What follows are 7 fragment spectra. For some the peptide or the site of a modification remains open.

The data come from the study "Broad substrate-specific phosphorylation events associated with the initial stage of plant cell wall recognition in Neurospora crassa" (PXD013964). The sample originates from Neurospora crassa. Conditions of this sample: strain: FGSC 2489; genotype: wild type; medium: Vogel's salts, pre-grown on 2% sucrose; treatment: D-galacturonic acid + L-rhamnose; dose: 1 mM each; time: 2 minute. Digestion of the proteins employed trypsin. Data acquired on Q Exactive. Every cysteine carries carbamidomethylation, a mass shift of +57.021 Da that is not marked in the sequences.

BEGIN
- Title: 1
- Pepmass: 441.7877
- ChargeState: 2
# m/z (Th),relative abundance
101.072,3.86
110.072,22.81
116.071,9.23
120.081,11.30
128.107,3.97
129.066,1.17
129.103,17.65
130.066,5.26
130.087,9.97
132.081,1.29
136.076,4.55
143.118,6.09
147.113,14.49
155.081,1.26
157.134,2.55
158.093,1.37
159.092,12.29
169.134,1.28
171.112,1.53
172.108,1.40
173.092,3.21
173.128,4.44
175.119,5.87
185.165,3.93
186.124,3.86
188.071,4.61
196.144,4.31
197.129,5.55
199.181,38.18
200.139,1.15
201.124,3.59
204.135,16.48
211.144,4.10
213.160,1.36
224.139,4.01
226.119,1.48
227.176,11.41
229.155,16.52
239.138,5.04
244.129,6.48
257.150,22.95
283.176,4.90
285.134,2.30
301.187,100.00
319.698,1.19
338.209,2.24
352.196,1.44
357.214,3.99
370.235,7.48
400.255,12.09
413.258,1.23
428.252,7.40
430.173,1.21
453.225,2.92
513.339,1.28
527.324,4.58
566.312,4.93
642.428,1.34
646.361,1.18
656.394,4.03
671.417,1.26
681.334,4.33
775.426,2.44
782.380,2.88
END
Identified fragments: y1 +K 147.113 | y2 +G 204.135 | y3 +P 301.187 | y4 +V 400.255 | y5 +I 513.339 | y6 +E(me) 656.394 | b2 +IL 227.176 | b3 +E(me) 370.235 | y1-18 129.103 | y1-17 130.087 | y2-18 186.124 | y3-18 283.176 | y6-18^2 319.698 | a2 199.181 | PG internal 155.081 | VP-28 internal 169.134 | IV-28 internal 185.165 | VP internal 197.129 | IV internal 213.160 | LE(me)-28 internal 229.155 | LE(me)-18 internal 239.138 | LE(me) internal 257.150
Best hit: ILE(me)IVPGK (probable, 90%)
Mass error: +2.5 ppm
Share of listed intensity explained: 63%
Species: Neurospora crassa

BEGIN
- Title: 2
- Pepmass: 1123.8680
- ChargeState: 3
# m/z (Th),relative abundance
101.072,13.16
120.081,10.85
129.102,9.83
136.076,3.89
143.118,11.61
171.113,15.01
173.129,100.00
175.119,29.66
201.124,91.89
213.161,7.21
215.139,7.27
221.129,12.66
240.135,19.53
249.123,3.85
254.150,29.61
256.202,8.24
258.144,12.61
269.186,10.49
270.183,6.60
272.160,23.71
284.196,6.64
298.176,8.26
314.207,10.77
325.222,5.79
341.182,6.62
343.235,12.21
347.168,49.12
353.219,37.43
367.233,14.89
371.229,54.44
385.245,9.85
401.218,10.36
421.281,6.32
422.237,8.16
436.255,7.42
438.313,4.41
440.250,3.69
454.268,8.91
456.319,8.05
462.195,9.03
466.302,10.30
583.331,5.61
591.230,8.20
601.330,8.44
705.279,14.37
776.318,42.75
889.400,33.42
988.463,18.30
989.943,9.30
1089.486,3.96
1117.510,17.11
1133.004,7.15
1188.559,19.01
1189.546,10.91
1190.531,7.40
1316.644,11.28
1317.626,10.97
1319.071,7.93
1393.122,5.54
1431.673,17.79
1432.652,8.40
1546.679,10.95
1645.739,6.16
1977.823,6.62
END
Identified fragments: y1 +R 175.119 | y3 +GD 347.168 | y4 +D 462.195 | y5 +E 591.230 | y6 +N 705.279 | y7 +A 776.318 | y8 +I 889.400 | y9 +V 988.463 | y10 +E 1117.510 | y11 +A 1188.559 | y12 +K 1316.644 | y13 +D 1431.673 | y14 +D 1546.679 | y20^2 1089.486 | y21^2 +S 1133.004 | y22^2 +N(deam) 1190.531 | y26^2 1393.122 | b2 +TV 201.124 | b3 +I 314.207 | b4 +G 371.229 | b4-18 353.219 | b5-18 466.302 | a2 173.129 | a4 343.235 | IG-28 internal 143.118 | IG internal 171.113 | VI internal 213.161 | IT internal 215.139 | TF-28 internal 221.129 | TF internal 249.123 | GIT-18 internal 254.150 | VIG internal 270.183 | GIT internal 272.160 | IGI internal 284.196 | IGIT internal 385.245 | imm(F) 120.081
Best hit: TVIGITFGNSN(deam)SSIACTVDDKAEVIANEDGDR (likely, 65%); alternatively TVIGITFGNSNSSIACTVDDKAEVIANEDGDR selected as M+1 (unlikely, 20%); alternatively TVIGITFGN(deam)SNSSIACTVDDKAEVIANEDGDR (unlikely, 5%)
Species: Neurospora crassa

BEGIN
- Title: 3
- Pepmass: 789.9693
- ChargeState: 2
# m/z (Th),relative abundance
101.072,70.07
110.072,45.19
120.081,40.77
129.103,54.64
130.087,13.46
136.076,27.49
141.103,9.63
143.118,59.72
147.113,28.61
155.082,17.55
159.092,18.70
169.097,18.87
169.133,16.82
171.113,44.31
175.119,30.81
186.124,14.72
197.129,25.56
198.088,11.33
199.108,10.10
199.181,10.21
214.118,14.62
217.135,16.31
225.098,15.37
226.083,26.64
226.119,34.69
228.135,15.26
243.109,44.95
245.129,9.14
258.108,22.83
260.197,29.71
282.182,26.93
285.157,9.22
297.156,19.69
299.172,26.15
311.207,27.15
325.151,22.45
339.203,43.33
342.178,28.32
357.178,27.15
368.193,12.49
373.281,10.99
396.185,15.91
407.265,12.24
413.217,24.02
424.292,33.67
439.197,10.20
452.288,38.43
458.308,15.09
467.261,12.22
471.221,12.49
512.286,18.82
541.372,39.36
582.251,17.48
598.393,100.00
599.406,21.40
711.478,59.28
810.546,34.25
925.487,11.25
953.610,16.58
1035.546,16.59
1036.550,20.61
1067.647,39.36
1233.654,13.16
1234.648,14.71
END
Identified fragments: y1 +K 147.113 | y2 +I 260.197 | y3 +L 373.281 | y5 +PA 541.372 | y6 +G 598.393 | y7 +I 711.478 | y8 +V 810.546 | y9 +E(me) 953.610 | y10 +N 1067.647 | b2 +AV 171.113 | b3 +Q 299.172 | b4 +N 413.217 | b5 +V 512.286 | y1-18 129.103 | y1-17 130.087 | b4-17 396.185 | a2 143.118 | GPA internal 226.119 | PAL internal 282.182 | IGPA internal 339.203 | VQN internal 342.178 | VNE(me) internal 357.178 | NVNE(me) internal 471.221 | imm(Q) 101.072
Best hit: AVQNVNE(me)VIGPALIK (probable, 90%)
Mass error: +6.3 ppm
Share of listed intensity explained: 52%
Species: Neurospora crassa

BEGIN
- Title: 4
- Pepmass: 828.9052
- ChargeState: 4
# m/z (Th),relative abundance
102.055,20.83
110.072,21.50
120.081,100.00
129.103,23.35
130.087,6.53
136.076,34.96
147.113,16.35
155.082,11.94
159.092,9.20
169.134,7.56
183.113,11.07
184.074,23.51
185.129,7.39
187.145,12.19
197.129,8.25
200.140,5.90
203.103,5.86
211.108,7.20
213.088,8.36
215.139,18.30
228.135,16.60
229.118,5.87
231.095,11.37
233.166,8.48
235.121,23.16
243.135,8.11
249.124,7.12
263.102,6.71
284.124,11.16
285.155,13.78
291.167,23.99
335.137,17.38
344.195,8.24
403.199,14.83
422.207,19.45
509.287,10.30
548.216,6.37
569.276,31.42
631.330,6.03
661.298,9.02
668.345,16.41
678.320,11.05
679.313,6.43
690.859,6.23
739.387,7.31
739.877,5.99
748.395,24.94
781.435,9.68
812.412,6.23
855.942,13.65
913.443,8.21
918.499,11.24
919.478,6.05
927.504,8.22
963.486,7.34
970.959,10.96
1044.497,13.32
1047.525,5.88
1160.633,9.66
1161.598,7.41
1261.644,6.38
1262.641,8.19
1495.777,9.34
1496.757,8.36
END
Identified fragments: y1 +K 147.113 | y3 +GS 291.167 | y4 +M 422.207 | y5 +F 569.276 | y6 +V 668.345 | y7 +L 781.435 | y8 +H 918.499 | y9 +E 1047.525 | y10 +L 1160.633 | y11 +T 1261.644 | y11^2 631.330 | y13 +PH 1495.777 | y13^2 748.395 | y15^2 +GA 812.412 | y16^2 +S 855.942 | y17^2 +D 913.443 | y18^2 +D 970.959 | y19^2 +F 1044.497 | b2 +IN 228.135 | b3 +G 285.155 | y1-18 129.103 | y1-17 130.087 | y12-18^2 690.859 | y13-18^2 739.387 | y13-17^2 739.877 | b2-17 211.108 | b6-18 678.320 | b6-17 679.313 | b9-18 963.486 | a2 200.140 | LA internal 185.129 | TL-28 internal 187.145 | TL-18 internal 197.129 | TL internal 215.139 | PH internal 235.121 | EI internal 243.135 | FT internal 249.124 | FD internal 263.102 | NGY internal 335.137 | imm(E) 102.055 | imm(H) 110.072 | imm(F) 120.081 | imm(Y) 136.076 | y11 iso1 1262.641
Best hit: INGYFTLATEIFDDSGAPHTLEHLVFMGSK selected as M+2 (confident, 98%)
Share of listed intensity explained: 77%
Species: Neurospora crassa

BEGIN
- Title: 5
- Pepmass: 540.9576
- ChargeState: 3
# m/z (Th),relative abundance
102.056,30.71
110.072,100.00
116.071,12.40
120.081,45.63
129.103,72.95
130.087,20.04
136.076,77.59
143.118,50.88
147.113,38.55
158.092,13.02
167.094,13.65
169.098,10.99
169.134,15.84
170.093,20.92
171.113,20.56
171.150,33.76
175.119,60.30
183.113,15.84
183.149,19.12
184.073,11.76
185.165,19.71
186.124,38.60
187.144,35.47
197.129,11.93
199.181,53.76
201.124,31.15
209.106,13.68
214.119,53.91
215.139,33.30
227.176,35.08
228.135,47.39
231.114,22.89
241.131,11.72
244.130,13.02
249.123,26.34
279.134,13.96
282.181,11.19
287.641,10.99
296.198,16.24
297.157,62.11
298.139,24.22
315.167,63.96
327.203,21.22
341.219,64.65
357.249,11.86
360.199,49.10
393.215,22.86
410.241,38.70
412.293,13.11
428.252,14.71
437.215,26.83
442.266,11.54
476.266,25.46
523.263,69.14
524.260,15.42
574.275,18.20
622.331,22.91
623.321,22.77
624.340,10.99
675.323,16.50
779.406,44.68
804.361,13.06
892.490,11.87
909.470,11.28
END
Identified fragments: y1 +R 175.119 | y4 +GGA 360.199 | y5 +Y 523.263 | y6 +V 622.331 | b4 442.266 | y1-17 158.092 | a2 171.150 | imm(Y) 136.076
Best hit: VVDKVTLDQ(deam)VYGGAR (possible, 45%); alternatively VVDKVTLDQVYGGAR selected as M+1 (unlikely, 30%)

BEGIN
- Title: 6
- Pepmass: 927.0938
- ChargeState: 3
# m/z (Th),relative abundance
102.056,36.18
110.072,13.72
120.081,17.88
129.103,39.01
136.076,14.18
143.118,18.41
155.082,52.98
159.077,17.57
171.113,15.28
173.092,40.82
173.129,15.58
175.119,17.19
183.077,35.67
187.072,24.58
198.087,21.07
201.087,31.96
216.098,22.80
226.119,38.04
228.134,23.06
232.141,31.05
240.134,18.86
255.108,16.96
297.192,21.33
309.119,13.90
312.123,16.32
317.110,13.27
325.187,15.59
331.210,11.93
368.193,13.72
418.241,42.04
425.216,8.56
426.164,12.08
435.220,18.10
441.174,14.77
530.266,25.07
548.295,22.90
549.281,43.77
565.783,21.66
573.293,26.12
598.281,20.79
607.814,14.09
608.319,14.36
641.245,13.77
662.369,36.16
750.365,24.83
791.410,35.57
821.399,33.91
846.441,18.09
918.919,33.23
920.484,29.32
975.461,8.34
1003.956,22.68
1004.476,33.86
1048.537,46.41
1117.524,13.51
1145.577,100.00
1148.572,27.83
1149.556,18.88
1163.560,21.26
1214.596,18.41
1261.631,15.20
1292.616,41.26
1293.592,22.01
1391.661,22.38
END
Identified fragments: y1 +R 175.119 | y2 +G 232.141 | y3 +V 331.210 | y4 +S 418.241 | y5 +M 549.281 | y6 +L 662.369 | y7 +E 791.410 | y9 +EK 1048.537 | y10 +D 1163.560 | y11 +E 1292.616 | y16^2 918.919 | y17^2 +L 975.461 | y18^2 +G 1003.956 | y21^2 +GGL 1117.524 | b2 +EA 201.087 | y10-18 1145.577 | y10-18^2 573.293 | b2-18 183.077 | b3-18 312.123 | b5-18 426.164 | b8-18 641.245 | b26-18^2 1293.592 | a1 102.056 | a2 173.092 | GL-28 internal 143.118 | GT internal 159.077 | GL internal 171.113 | EG internal 187.072 | GGT-18 internal 198.087 | GGT internal 216.098 | GGL internal 228.134 | SND internal 317.110
Best hit: EAEGGTGGLGLSNDEVEDEKELMSVGR selected as M+1 (confident, 99%)
Share of listed intensity explained: 56%
Species: Neurospora crassa

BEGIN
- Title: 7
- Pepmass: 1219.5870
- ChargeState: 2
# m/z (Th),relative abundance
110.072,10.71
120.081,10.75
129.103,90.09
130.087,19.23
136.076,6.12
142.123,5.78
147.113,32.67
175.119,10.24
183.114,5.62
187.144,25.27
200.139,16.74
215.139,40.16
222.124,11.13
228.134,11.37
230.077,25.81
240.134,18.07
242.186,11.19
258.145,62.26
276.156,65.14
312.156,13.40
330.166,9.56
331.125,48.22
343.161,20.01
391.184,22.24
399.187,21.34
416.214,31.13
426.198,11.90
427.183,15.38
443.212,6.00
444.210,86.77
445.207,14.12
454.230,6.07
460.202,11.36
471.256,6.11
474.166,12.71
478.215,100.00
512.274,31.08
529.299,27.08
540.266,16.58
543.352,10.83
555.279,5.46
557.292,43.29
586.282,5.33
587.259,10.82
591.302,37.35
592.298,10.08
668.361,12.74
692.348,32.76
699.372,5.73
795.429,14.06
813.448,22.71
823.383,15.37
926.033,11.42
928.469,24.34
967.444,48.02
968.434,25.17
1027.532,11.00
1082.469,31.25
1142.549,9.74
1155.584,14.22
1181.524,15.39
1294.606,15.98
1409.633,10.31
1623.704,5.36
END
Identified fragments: y1 +K 147.113 | y2 +E 276.156 | y3 +D 391.184 | y4 +S 478.215 | y5 +I 591.302 | y6 +T 692.348 | y7 +M 823.383 | y9 +GS 967.444 | y10 +D 1082.469 | y11 +V 1181.524 | y12 +L 1294.606 | y13 +D 1409.633 | b2 +IT 215.139 | b3 +D 330.166 | b4 +N 444.210 | b5 +L 557.292 | b7 +KQ 813.448 | b8 +D 928.469 | b9 +V 1027.532 | b10 +D 1142.549 | y1-18 129.103 | y1-17 130.087 | y2-18 258.145 | y4-18 460.202 | b3-18 312.156 | b4-18 426.198 | b4-17 427.183 | b5-17 540.266 | b6-17 668.361 | b7-18 795.429 | a2 187.144 | a4 416.214 | a5 529.299 | NL-28 internal 200.139 | NL internal 228.134 | DN internal 230.077 | LK internal 242.186 | TDN internal 331.125 | DNL internal 343.161 | DVDL internal 443.212 | DNLK internal 471.256
Best hit: ITDNLKQDVDLVDGSMTISDEK selected as M+2 (confident, 99%)
Share of listed intensity explained: 81%
Species: Neurospora crassa